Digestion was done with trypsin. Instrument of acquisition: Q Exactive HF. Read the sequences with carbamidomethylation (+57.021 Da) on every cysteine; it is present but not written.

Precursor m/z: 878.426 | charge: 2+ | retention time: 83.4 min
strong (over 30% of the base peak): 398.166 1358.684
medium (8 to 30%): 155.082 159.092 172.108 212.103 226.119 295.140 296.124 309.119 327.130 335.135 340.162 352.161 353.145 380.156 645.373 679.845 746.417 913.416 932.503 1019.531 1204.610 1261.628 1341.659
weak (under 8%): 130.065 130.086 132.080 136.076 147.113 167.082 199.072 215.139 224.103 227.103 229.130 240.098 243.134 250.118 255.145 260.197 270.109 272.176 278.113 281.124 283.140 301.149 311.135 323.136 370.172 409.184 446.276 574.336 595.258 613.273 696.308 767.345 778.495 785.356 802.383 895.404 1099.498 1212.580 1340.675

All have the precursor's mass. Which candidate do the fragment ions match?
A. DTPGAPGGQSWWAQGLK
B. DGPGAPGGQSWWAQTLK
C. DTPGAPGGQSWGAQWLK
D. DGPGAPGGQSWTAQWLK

Answer: D

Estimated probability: 0.99
Labelled peaks:
147.113,y1
260.197,y2
446.276,y3
574.336,y4
645.373,y5
746.417,y6
932.503,y7
1019.531,y8
1204.610,y10
1261.628,y11
1358.684,y12
679.845,y12^2+
270.109,b3
327.130,b4
398.166,b5
130.086,y1-NH3
1340.675,y12-H2O
1341.659,y12-NH3
309.119,b4-H2O
380.156,b5-H2O
370.172,a5
155.082,internal-GP
212.103,internal-GPG
226.119,internal-PGA
283.140,internal-GPGA
301.149,internal-TAQ
340.162,internal-PGGQ
613.273,internal-PGGQSW
159.092,imm(W)